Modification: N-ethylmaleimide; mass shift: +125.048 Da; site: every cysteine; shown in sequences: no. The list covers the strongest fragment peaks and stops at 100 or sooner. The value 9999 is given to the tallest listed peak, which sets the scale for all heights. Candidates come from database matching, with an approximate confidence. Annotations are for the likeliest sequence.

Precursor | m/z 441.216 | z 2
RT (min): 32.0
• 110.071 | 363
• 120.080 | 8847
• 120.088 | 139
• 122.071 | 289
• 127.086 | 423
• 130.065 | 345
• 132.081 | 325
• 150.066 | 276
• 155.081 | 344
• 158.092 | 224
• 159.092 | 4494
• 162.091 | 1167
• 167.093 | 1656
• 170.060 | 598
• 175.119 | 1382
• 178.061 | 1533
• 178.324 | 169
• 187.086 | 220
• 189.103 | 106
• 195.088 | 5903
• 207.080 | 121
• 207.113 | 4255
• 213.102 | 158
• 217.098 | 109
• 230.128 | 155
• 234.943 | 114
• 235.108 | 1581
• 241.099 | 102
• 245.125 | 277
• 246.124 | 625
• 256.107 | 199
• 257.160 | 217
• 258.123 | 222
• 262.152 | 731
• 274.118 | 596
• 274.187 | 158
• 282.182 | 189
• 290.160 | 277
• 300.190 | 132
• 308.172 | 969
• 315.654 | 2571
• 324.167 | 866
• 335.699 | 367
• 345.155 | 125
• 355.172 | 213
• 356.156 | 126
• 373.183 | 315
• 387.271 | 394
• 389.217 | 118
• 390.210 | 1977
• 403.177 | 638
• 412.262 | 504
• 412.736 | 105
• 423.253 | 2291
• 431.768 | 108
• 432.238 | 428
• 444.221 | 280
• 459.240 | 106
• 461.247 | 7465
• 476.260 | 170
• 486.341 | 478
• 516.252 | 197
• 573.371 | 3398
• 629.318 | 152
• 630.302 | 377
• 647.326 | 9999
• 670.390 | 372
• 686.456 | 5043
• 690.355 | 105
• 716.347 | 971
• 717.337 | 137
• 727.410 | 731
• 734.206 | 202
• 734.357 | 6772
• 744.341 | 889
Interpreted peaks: y1 175.12; y2 262.15; y3 390.21; y4 461.25; y5 647.33; y5(2+) 324.17; y6 734.36; b2 235.11; y1-17 158.09; y2-17 245.13; y3-17 373.18; y4-17 444.22; y5-18 629.32; y5-17 630.30; y5-17(2+) 315.65; y6-18 716.35; y6-17 717.34; b2-18 217.10; b3-18 403.18; a2 207.11; internal WA-28 230.13; internal SW-28 246.12; internal SW-18 256.11; internal WA 258.12; internal SW 274.12; internal SWA 345.16; F immonium 120.08; W immonium 159.09
Matches:
1. FSWAQSR: secure, 99%
PTMs: none
Calculated mass: 880.4192 Da
Matched intensity: 63%
Cleavages seen: 6 of 6
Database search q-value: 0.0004
Measured neutral mass: 880.417 Da
Looks chimeric with: GHLSVIVR, 2+, precursor 440.77. Ions: b2 195.09; y2 274.19; b3 308.17; y3 387.27; y4 486.34; y5 573.37; y6 686.46

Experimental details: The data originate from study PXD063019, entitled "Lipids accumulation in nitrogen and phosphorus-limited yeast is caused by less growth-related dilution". The study's record names Yarrowia lipolytica and Rhodotorula toruloides. Cryomilled cells lysed in SDS, reduced, NEM-alkylated, methanol-chloroform precipitated, UPS2 spiked, LysC/trypsin digested, medium-pH reverse-phase fractionated into 24 fractions; label-free DDA on nLC-1200 with Orbitrap Fusion Lumos, 90-min gradient. Enzyme used for proteolysis: trypsin. Method used for fragmentation: HCD.